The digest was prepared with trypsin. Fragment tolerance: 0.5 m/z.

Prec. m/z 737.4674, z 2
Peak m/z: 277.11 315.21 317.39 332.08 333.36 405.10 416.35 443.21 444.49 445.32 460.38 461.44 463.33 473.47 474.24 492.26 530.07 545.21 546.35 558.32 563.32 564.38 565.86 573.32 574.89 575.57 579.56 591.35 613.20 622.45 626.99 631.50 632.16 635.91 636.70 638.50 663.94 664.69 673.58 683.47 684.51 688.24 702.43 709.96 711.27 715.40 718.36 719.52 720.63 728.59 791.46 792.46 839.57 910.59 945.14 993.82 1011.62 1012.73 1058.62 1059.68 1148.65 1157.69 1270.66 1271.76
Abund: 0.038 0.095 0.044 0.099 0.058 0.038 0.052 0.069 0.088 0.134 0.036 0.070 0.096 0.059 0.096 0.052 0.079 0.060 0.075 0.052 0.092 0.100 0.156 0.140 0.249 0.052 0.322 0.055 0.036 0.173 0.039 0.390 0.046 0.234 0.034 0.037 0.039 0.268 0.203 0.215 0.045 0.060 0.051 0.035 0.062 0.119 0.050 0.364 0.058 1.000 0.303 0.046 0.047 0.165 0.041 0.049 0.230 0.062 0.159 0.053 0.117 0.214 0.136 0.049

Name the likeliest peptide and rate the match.
VIIHTARPGIVIGK 99%

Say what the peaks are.
728.59 parent-H2O^2
631.50 y12^2
579.56 b11^2
791.46 b7
664.69 b13^2
574.89 y11^2
635.91 b12^2
1011.62 y10
683.47 y7
1157.69 b11
622.45 y12-H2O^2
910.59 y9
1058.62 b10
565.86 y11-H2O^2
1270.66 b12
445.32 b4-H2O
1148.65 y11
564.38 b5
463.33 b4
546.35 b5-H2O
1012.73 y10 isotope
1059.68 b10 isotope
416.35 y4
1271.76 b12 isotope
839.57 y8
792.46 b7 isotope
684.51 y7 isotope